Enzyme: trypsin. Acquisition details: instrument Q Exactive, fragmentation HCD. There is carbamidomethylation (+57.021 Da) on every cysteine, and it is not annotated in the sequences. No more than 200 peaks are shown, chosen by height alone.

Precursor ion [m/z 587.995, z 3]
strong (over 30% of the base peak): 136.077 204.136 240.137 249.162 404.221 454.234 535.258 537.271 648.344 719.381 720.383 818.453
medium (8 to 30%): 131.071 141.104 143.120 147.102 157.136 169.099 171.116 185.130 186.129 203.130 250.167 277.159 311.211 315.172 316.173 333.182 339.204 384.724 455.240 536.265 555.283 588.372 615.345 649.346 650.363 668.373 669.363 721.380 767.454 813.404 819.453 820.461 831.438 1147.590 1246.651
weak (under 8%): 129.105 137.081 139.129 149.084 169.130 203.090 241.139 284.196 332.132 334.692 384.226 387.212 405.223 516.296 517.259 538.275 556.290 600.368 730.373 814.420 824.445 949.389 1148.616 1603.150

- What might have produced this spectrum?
  LYPAAVDTIVAIMAEGK (0.99)

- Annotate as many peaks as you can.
  136.077 Y immonium, 137.081 Y immonium isotope, 141.104 PA-CO internal, 143.120 AV-CO internal, 157.136 AI-CO internal, 169.099 PA internal, 171.116 AV internal, 185.130 AI internal, 204.136 y2, 240.137 PAA internal, 241.139 PAA internal isotope, 249.162 a2, 250.167 a2 isotope, 277.159 b2, 315.172 y3-H2O, 316.173 AIM internal, 332.132 MAE internal, 333.182 y3, 339.204 PAAV internal, 387.212 AIMA internal, 404.221 y4, 405.223 y4 isotope, 454.234 PAAVD internal, 455.240 PAAVD internal isotope, 516.296 b5, 535.258 y5, 536.265 y5 isotope, 555.283 PAAVDT internal, 556.290 PAAVDT internal isotope, 615.345 b6, 648.344 y6, 649.346 y6 isotope, 650.363 y13-H2O²⁺, 719.381 y7, 720.383 y7 isotope, 721.380 y7 2nd isotope, 730.373 b7, 813.404 b8-H2O, 818.453 y8, 819.453 y8 isotope, 820.461 y8 2nd isotope, 831.438 b8, 1147.590 y11, 1246.651 y12

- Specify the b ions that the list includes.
  b2, b5, b6, b7 and b8.

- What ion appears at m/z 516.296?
  The peak at m/z 516.296 belongs to b5, i.e. the first 5 residues (LYPAA), charge 1+.

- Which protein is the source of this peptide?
  Malignant T-cell-amplified sequence 1 (MCTS1, Q9ULC4), residues 123 to 139.